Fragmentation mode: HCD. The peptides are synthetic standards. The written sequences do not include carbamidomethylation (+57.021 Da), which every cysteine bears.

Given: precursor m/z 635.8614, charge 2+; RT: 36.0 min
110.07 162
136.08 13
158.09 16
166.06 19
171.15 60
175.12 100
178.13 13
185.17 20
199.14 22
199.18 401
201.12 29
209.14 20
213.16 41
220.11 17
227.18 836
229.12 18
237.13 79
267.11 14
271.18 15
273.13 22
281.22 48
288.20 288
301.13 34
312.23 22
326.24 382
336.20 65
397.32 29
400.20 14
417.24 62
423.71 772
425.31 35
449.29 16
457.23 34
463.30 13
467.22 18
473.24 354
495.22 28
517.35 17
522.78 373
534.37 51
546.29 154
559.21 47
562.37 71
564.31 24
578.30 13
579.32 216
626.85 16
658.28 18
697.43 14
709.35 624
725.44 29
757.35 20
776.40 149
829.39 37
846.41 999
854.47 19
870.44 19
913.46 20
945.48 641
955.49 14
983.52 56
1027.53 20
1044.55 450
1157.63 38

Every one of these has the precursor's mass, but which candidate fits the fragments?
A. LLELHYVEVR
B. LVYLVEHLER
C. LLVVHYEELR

C; LLVVHYEELR. Count the b and y ions that match: 6 for A, 6 for B and 20 for C.

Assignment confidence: almost certain, 99%
Annotated peaks: 110.07 (imm. H); 136.08 (imm. Y); 158.09 (y1-NH3); 171.15 (internal VV-CO); 175.12 (y1); 185.17 (internal LV-CO); 199.14 (internal VV); 199.18 (a2); 209.14 (internal VH-CO); 213.16 (internal LV); 227.18 (b2); 237.13 (internal VH); 271.18 (y2-NH3); 273.13 (internal HY-CO); 288.20 (y2); 301.13 (internal HY); 312.23 (internal LVV); 326.24 (b3); 336.20 (internal VVH); 397.32 (a4); 400.20 (internal VHY); 417.24 (y3); 423.71 (y6²⁺); 425.31 (b4); 449.29 (internal LVVH); 473.24 (y7²⁺); 522.78 (y8²⁺); 534.37 (a5); 546.29 (y4); 559.21 (internal HYEE); 562.37 (b5); 579.32 (y9²⁺); 626.85 (prec-H2O²⁺); 709.35 (y5); 725.44 (b6); 829.39 (y6-NH3); 846.41 (y6); 854.47 (b7); 945.48 (y7); 983.52 (b8); 1027.53 (y8-NH3); 1044.55 (y8); 1157.63 (y9)